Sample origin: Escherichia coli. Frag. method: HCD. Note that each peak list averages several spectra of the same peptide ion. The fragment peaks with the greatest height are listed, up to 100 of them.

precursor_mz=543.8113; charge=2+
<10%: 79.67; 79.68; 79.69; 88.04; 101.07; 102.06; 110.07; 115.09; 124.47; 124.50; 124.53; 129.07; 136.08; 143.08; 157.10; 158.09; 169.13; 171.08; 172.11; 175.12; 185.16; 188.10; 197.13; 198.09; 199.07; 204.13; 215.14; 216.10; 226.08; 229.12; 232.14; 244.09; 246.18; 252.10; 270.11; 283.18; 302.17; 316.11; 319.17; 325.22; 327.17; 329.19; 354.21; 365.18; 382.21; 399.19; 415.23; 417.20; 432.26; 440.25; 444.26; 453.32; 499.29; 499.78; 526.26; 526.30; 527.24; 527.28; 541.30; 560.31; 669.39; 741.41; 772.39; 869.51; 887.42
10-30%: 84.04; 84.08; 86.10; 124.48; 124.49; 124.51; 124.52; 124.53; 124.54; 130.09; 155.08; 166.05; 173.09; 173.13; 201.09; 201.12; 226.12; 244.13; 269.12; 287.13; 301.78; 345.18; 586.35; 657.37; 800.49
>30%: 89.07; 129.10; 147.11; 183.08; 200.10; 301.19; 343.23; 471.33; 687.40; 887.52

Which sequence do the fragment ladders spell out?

At charge 2+, a precursor m/z of 543.8113 gives a neutral mass of 1085.608 Da.

We read the y series from the C-terminus, starting from water plus a proton (19.018):
y1 147.11: +128.09 = K
y2 246.18: +99.07 = V
y3 343.23: +97.05 = P
y4 471.33: +128.10 = K
y5 586.35: +115.02 = D
y6 687.40: +101.05 = T
y7 800.49: +113.09 = L/I
y8 887.52: +87.03 = S
How far from the last y ion to MH+? 199.10 = a gap that could be A + Q

Series: b; read from: N-terminus; start: a proton (1.007):
b2 200.10: +199.09 = a gap that could be A + Q
b3 287.13: +87.03 = S

Partial sequence: <199.09>SLTDKPVK. Mass does not tell L from I, so L stands for either.

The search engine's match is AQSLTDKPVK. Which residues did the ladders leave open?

Gap 199.09 -> AQ (199.096)
Calculated mass 1085.608 Da; observed 1085.608 Da.

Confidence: 0.99
Interpreted peaks: 84.04 imm(Q-NH3), 84.08 imm(K-NH3), 86.10 imm(L/I), 88.04 imm(D), 101.07 imm(Q), 129.10 y_1-H2O, 130.09 y_1-NH3, 147.11 y_1, 169.13 int(PV-CO), 172.11 a_2, 173.13 int(SL-CO), 183.08 b_2-NH3, 188.10 int(QS-CO), 197.13 int(PV), 198.09 int(QS-H2O), 200.10 b_2, 201.12 int(SL), 215.14 int(LT), 216.10 int(QS), 244.13 int(DK), 246.18 y_2, 269.12 b_3-H2O, 270.11 b_3-NH3, 287.13 b_3, 302.17 int(SLT), 325.22 y_3-H2O, 327.17 int(TDK-H2O), 329.19 int(QSL), 343.23 y_3, 345.18 int(TDK), 382.21 b_4-H2O, 417.20 int(SLTD), 440.25 int(DKPV), 444.26 y_8++, 453.32 y_4-H2O, 471.33 y_4, 499.29 y_9-H2O++, 499.78 y_9-NH3++, 586.35 y_5, 669.39 y_6-H2O, 687.40 y_6, 800.49 y_7, 869.51 y_8-H2O, 887.52 y_8